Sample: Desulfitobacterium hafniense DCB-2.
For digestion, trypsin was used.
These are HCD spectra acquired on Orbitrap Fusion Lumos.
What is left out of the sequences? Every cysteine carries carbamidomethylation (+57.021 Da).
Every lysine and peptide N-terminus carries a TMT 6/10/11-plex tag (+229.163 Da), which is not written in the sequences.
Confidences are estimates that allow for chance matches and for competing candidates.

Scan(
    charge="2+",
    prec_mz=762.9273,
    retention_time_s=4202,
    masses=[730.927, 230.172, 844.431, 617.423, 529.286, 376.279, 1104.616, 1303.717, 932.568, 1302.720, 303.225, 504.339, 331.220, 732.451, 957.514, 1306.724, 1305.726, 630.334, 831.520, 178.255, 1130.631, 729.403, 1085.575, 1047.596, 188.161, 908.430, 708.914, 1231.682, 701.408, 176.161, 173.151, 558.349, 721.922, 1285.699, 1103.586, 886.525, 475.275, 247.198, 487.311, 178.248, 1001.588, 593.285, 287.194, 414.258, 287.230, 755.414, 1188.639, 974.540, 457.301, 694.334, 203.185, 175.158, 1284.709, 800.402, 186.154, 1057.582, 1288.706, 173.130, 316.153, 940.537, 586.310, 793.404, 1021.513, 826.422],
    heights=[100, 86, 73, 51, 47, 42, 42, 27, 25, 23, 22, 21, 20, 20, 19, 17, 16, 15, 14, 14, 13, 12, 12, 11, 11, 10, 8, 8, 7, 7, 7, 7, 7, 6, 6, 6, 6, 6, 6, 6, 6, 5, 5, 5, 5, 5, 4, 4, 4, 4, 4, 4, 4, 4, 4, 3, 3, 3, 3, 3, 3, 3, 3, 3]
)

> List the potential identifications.
TM[Oxidation]DTVDLQK - firm, 99%

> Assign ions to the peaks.
230.172 [whole tag], 303.225 [a1], 316.153 [int DTV], 331.220 [b1], 376.279 [y1], 414.258 [b2-CH4SO], 487.311 [y2-NH3], 504.339 [y2], 529.286 [b3-CH4SO], 593.285 [b3], 617.423 [y3], 630.334 [b4-CH4SO], 694.334 [b4], 729.403 [b5-CH4SO], 730.927 [p-CH4SO^2], 732.451 [y4], 793.404 [b5], 831.520 [y5], 844.431 [b6-CH4SO], 908.430 [b6], 932.568 [y6], 957.514 [b7-CH4SO], 1021.513 [b7], 1047.596 [y7], 1085.575 [b8-CH4SO], 1130.631 [y8-CH4SO]

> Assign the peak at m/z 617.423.
m/z: 617.423 | Ion: y3 | Description: the last 3 residues (LQK), charge 1+

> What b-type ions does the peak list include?
b1, b3, b4, b5, b6 and b7.